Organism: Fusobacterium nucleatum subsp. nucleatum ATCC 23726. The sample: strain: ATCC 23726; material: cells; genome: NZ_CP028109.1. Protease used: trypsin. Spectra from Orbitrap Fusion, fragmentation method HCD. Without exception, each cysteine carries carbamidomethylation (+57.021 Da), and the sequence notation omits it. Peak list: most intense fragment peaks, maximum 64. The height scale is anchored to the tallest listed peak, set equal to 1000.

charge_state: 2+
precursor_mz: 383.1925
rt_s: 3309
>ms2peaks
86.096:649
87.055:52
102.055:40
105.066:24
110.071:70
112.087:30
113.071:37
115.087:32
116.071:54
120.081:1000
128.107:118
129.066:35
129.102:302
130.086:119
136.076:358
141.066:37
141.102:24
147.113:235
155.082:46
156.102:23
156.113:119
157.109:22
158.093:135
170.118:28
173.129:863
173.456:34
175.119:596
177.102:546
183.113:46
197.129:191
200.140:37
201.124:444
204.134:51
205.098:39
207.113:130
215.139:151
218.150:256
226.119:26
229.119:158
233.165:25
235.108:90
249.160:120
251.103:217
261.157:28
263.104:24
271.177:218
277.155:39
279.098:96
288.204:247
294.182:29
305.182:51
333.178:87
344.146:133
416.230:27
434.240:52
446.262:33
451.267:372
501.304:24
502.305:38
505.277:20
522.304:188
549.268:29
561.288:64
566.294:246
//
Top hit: GFDLDAK
Posterior probability: 98%
Precursor error: -0.0 ppm
Cleavages seen: 5 of 6
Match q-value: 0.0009
Protein match: Phosphoribosylformylglycinamidine synthase (purL, D5RA32)
Location: 17-23
Taxon: Fusobacterium nucleatum
Peak assignments:
86.096: Imm-L/I
120.081: Imm-F
129.102: y1-18
130.086: y1-17
147.113: y1
177.102: a2
200.140: y2-18
201.124: y2-17
205.098: b2
218.150: y2
333.178: y3
344.146: int. DLD
446.262: y4
561.288: y5